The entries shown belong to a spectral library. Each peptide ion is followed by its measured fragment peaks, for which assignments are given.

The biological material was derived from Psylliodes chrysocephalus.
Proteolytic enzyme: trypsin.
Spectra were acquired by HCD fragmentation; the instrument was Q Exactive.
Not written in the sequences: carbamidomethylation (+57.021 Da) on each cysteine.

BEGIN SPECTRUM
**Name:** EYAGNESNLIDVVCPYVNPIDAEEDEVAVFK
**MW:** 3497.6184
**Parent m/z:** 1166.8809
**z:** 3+
    mass=260.1059;height=78 internal VC
    mass=261.1236;height=332 internal PY
    mass=294.1815;height=313 y2
    mass=326.1702;height=87 internal PID
    mass=360.1916;height=210 internal PYV
    mass=393.1582;height=82
    mass=393.2497;height=136 y3
    mass=421.1532;height=309 internal CPY
    mass=464.2868;height=190 y4
    mass=474.2363;height=292 internal PYVN
    mass=492.2269;height=88
    mass=520.2220;height=172 internal VCPY
    mass=563.3536;height=77 y5
    mass=634.2635;height=227
    mass=646.2402;height=97 b6-H2O
    mass=653.3024;height=92
    mass=686.3156;height=77
    mass=692.3931;height=76 y6
    mass=702.8385;height=78
    mass=731.3606;height=353 y13++
    mass=788.3781;height=88 y14++
    mass=799.3906;height=78
    mass=807.4150;height=73 y7
    mass=809.5252;height=98
    mass=905.4761;height=170
    mass=936.4588;height=139 y8
    mass=959.4385;height=74
    mass=960.4025;height=216 b9-H2O
    mass=961.3932;height=161 b9-NH3
    mass=967.9753;height=344 y17++
    mass=978.4158;height=225 b9
    mass=998.4449;height=76
    mass=1047.9899;height=311 y18++
    mass=1065.5032;height=191 y9
    mass=1069.4673;height=88
    mass=1070.4957;height=84
    mass=1073.4886;height=90 b10-H2O
    mass=1074.4785;height=99 b10-NH3
    mass=1091.4944;height=171 b10
    mass=1127.5391;height=131
    mass=1136.5471;height=272 y10
    mass=1168.5349;height=79
    mass=1206.5267;height=260 b11
    mass=1207.5143;height=93
    mass=1251.5712;height=413 y11
    mass=1288.5649;height=107 b12-NH3
    mass=1305.5958;height=174 b12
    mass=1306.6207;height=111
    mass=1355.6320;height=78
    mass=1364.6812;height=96
    mass=1387.6428;height=106 b13-NH3
    mass=1404.6686;height=233 b13
    mass=1405.6981;height=119
    mass=1461.7104;height=999 y13
    mass=1547.6659;height=74 b14-NH3
    mass=1564.7047;height=120 b14
    mass=1565.6859;height=77
    mass=1575.7560;height=707 y14
    mass=1577.7434;height=80
    mass=1672.7461;height=88
    mass=1674.8267;height=160 y15
    mass=1675.8065;height=100
    mass=1934.9407;height=179 y17
    mass=1935.9143;height=131
END SPECTRUM
Probability correct: 0.99

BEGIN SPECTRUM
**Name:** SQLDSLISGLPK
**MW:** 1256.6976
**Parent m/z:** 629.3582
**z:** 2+
    mass=101.0713;height=55 immonium Q
    mass=102.0553;height=86
    mass=105.0662;height=333
    mass=110.0717;height=88
    mass=120.0809;height=286
    mass=129.1023;height=242 y1-H2O
    mass=130.0863;height=74 y1-NH3
    mass=136.0757;height=408
    mass=143.1177;height=55
    mass=147.1127;height=211 y1
    mass=157.1335;height=187
    mass=159.0914;height=168
    mass=169.1336;height=191
    mass=175.1189;height=125
    mass=181.0605;height=187
    mass=183.1123;height=52
    mass=183.1492;height=112
    mass=185.1283;height=79
    mass=197.1285;height=193
    mass=199.0716;height=111 b2-NH3
    mass=199.1799;height=82
    mass=201.1231;height=62
    mass=211.1438;height=200
    mass=215.1391;height=51
    mass=216.0978;height=999 b2
    mass=223.1077;height=851
    mass=226.1550;height=105 y2-H2O
    mass=228.1344;height=89
    mass=233.1294;height=48
    mass=234.1237;height=158
    mass=235.1061;height=54
    mass=243.1329;height=61
    mass=244.1654;height=365 y2
    mass=251.1018;height=178
    mass=260.1968;height=70
    mass=261.1234;height=49
    mass=261.1592;height=52
    mass=262.1182;height=78
    mass=274.1871;height=70
    mass=310.2126;height=72
    mass=329.1815;height=92 b3
    mass=372.2605;height=55
    mass=407.2652;height=106
    mass=414.2688;height=70 y4
    mass=501.3034;height=145 y5
    mass=520.3503;height=56
    mass=572.3250;height=204
    mass=614.3898;height=118 y6
    mass=650.4001;height=56
    mass=686.3774;height=51
    mass=697.4292;height=54
    mass=727.4754;height=70 y7
    mass=814.4955;height=202 y8
    mass=877.5244;height=107
    mass=884.3827;height=85
    mass=929.5325;height=264 y9
    mass=946.5206;height=141
    mass=947.5226;height=268
    mass=997.4605;height=73
    mass=1006.5625;height=146
    mass=1042.6144;height=311 y10
    mass=1045.5991;height=50
    mass=1046.5917;height=150
    mass=1143.6307;height=48
END SPECTRUM
Probability correct: 0.99

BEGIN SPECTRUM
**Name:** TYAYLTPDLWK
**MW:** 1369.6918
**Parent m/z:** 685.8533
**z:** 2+
    mass=101.0714;height=19
    mass=129.1024;height=20 y1-H2O
    mass=136.0758;height=137 immonium Y
    mass=147.1129;height=42 y1
    mass=169.1334;height=19
    mass=183.1130;height=21
    mass=183.1492;height=22
    mass=187.1078;height=62
    mass=192.1024;height=31
    mass=193.0972;height=28
    mass=197.1284;height=20 internal LT-H2O
    mass=201.1232;height=56
    mass=207.1128;height=76 internal YA-CO
    mass=211.1439;height=49
    mass=215.1391;height=26 internal LT
    mass=217.1368;height=29
    mass=229.1182;height=132
    mass=235.1076;height=74 internal YA
    mass=237.1233;height=999 a2
    mass=249.1594;height=25
    mass=265.1181;height=498 b2
    mass=302.1349;height=39
    mass=318.1456;height=28 b3-H2O
    mass=324.2283;height=19
    mass=326.1710;height=65 internal PDL
    mass=328.1864;height=66
    mass=333.1922;height=98 y2
    mass=336.1550;height=299 b3
    mass=347.2280;height=28
    mass=348.1920;height=23 internal AYL
    mass=393.2494;height=27
    mass=397.2068;height=34
    mass=398.1705;height=19 internal YAY
    mass=411.2593;height=32
    mass=415.2186;height=50
    mass=427.2181;height=23 internal LTPD
    mass=446.2749;height=62 y3
    mass=449.2372;height=28 internal AYLT
    mass=460.3117;height=23
    mass=471.2238;height=33 a4
    mass=479.2845;height=181
    mass=484.2526;height=19
    mass=498.2574;height=21
    mass=499.2195;height=19 b4
    mass=512.2541;height=23 internal PDLW
    mass=522.7984;height=44
    mass=559.3809;height=21
    mass=561.3030;height=18 y4
    mass=572.3297;height=22
    mass=585.2927;height=26
    mass=658.3566;height=265 y5
    mass=680.3594;height=26
    mass=698.3746;height=22
    mass=759.4030;height=208 y6
    mass=761.4388;height=69
    mass=854.4773;height=25 y7-H2O
    mass=860.5071;height=29
    mass=872.4882;height=177 y7
    mass=957.5613;height=265
    mass=1035.5502;height=137 y8
    mass=1044.5934;height=118
    mass=1106.5887;height=235 y9
    mass=1143.6635;height=36
    mass=1258.6813;height=18
END SPECTRUM
Probability correct: 0.99